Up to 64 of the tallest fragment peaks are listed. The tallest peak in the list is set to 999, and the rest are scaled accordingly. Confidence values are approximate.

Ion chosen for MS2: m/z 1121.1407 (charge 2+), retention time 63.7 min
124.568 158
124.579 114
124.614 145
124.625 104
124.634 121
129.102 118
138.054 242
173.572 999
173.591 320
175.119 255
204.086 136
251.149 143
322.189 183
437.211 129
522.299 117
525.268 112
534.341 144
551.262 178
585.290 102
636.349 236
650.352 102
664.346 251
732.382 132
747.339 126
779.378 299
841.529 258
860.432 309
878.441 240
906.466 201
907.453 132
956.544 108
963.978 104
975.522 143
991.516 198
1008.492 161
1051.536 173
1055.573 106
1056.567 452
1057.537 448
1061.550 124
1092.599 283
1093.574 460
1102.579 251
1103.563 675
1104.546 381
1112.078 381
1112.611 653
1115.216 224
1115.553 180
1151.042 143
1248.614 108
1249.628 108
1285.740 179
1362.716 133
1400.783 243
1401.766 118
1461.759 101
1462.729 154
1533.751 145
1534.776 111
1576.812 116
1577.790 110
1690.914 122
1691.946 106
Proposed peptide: LHALVVGPGLGRDDLLLNNVR
Confidence in the match: fairly high
Mods: none; Chemical formula: C99H169N31O28; Precursor mass error: -3.8 ppm; Intensity explained: 17%; Cleavages seen: 6 of 20; Source protein: ATP-dependent (S)-NAD(P)H-hydrate dehydratase (Naxd, Q9CZ42); Position in protein: 141-161; Taxon: Mus musculus
Annotated peaks: 175.12 (y1) | 841.53 (y7) | 956.54 (y8) | 251.15 (b2) | 322.19 (b3) | 534.34 (b5) | 1285.74 (b13) | 1400.78 (b14) | 1690.91 (y16-NH3) | 1112.61 (precursor-NH3++)

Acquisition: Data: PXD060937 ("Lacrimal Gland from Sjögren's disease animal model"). Organism of origin: Mus musculus. Lacrimal glands lysed in 8 M urea buffer, sonicated; 200 µg protein digested with trypsin/Lys-C on S-Trap; nanoLC (C18, 120 min gradient) on Orbitrap Fusion, DDA top-20 HCD, label-free quantitation. Sample conditions: material: lacrimal gland; strain: BALB/c; health: healthy control; time: 38 weeks of age; extract: urea lysate, S-Trap tryptic digest. Digestion was done with trypsin. Instrument: Orbitrap Fusion ETD, HCD.